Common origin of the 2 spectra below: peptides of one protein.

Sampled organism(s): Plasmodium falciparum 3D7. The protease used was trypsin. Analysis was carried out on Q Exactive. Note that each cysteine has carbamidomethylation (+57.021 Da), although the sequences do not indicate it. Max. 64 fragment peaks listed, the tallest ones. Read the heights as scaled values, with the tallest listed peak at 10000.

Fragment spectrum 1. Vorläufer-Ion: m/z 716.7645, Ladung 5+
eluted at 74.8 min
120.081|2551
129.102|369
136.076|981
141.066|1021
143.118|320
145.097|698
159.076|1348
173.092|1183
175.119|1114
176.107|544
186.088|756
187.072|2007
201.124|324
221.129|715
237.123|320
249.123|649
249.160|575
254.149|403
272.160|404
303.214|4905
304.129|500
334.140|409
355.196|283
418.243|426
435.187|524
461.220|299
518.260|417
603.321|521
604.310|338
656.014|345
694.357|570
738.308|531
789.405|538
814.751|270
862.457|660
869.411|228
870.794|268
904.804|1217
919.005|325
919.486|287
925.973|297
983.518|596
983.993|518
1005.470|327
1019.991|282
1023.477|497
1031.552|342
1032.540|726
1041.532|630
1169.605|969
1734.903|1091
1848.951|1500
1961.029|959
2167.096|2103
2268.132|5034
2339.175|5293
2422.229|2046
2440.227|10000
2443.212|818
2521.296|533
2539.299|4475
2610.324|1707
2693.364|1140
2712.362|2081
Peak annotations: 120.081 imm F | 136.076 imm Y | 145.097 internal-TA-CO | 159.076 a2+ | 173.092 internal-TA | 175.119 y1+ | 187.072 b2+ | 201.124 internal-VT | 221.129 internal-FT-CO | 249.123 internal-FT | 254.149 internal-TAV-H2O | 272.160 internal-TAV | 303.214 y2+ | 334.140 b3+ | 418.243 y3+ | 435.187 b4+ | 656.014 y17+++ | 738.308 b7-H2O+ | 789.405 y14-H2O++ | 862.457 y15++ | 869.411 b8+ | 870.794 y24+++ | 919.005 y16++ | 983.518 y17++ | 983.993 b19-H2O++ | 1023.477 b10-H2O+ | 1031.552 y18-H2O++ | 1032.540 y9+ | 1169.605 y10+ | 2167.096 y19+ | 2268.132 y20+ | 2339.175 y21+ | 2422.229 y22-H2O+ | 2440.227 y22+ | 2521.296 y23-H2O+ | 2539.299 y23+ | 2610.324 y24+ | 2693.364 y25-H2O+
Potential peptides: {"GEFTGTYITAVTATSNEIKESPLHGTQNTIN(deam)KR": "98%"}

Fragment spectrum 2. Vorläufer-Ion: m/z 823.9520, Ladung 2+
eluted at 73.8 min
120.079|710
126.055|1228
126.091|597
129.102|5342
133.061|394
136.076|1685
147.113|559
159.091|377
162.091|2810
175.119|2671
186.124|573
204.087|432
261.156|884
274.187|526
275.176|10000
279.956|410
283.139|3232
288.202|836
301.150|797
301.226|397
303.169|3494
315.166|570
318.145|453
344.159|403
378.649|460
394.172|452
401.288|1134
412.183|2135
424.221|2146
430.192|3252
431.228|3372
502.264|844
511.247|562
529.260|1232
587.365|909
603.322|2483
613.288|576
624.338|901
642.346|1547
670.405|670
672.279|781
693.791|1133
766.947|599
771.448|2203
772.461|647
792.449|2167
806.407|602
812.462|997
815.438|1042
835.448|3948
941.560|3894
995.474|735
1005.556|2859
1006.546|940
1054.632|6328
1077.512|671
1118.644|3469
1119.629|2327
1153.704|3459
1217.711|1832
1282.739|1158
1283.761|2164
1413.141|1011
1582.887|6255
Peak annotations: 159.091 imm W | 175.119 y1+ | 283.139 b3-NH3+ | 288.202 y2+ | 401.288 y3+ | 412.183 b4-NH3+ | 511.247 b5-NH3+ | 587.365 y4+ | 624.338 b6-NH3+ | 670.405 y5-CH4SO+ | 771.448 y6-CH4SO+ | 812.462 b7+ | 815.438 parent-NH3++ | 835.448 y6+ | 1006.546 y7+ | 1119.629 y8+
Potential peptides: {"NGKEVLK(carb)TM(ox)WLLR": "90%"}

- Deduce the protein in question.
  Avidin (AVD, P02701, Gallus gallus).

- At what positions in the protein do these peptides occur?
  GEFTGTYITAVTATSNEIKESPLHGTQNTINKR (51-83), NGKEVLKTMWLLR (112-124).

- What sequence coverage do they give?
  Residues covered: 46; residues in the protein: 152; coverage: 30%.